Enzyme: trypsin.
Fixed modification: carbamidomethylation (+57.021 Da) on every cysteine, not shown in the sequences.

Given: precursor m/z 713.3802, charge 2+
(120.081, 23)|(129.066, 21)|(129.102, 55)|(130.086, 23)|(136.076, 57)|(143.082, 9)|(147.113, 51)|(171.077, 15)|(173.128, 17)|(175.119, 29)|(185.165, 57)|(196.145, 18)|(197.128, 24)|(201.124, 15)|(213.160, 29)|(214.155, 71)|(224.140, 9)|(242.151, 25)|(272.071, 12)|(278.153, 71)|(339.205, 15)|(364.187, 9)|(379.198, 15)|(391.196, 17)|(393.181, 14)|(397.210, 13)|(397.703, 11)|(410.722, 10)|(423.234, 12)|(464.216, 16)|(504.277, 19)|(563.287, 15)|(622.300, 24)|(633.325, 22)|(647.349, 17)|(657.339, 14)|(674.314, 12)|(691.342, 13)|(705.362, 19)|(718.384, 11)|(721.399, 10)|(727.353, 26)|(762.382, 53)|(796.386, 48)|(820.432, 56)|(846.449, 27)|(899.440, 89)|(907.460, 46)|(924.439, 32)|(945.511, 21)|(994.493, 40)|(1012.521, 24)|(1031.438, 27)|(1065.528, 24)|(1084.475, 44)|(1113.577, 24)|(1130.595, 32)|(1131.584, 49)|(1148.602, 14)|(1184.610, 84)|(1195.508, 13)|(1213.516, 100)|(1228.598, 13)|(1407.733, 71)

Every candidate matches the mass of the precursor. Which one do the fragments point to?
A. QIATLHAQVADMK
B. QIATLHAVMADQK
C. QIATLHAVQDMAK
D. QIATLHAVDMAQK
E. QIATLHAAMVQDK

A; QIATLHAQVADMK.

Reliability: 0.99
Matched peaks:
* 899.440 = y(8)+
* 1184.610 = y(11)+
* 214.155 = a(2)+
* 278.153 = y(2)+
* 129.102 = y(1)-H2O+
* 762.382 = y(7)+
* 147.113 = y(1)+
* 1131.584 = b(11)-NH3+
* 1130.595 = b(11)-H2O+
* 846.449 = b(8)-NH3+
* 242.151 = b(2)+
* 1012.521 = y(9)+
* 1113.577 = y(10)+
* 130.086 = y(1)-NH3+
* 945.511 = b(9)-NH3+
* 647.349 = b(6)-NH3+
* 464.216 = y(4)+
* 563.287 = y(5)+
* 1148.602 = b(11)+
* 393.181 = y(3)+
* 691.342 = y(6)+
* 397.210 = b(4)-NH3+
* 423.234 = b(8)-H2O++
* 674.314 = y(6)-NH3+
* 718.384 = b(7)-NH3+
* 224.140 = b(2)-H2O+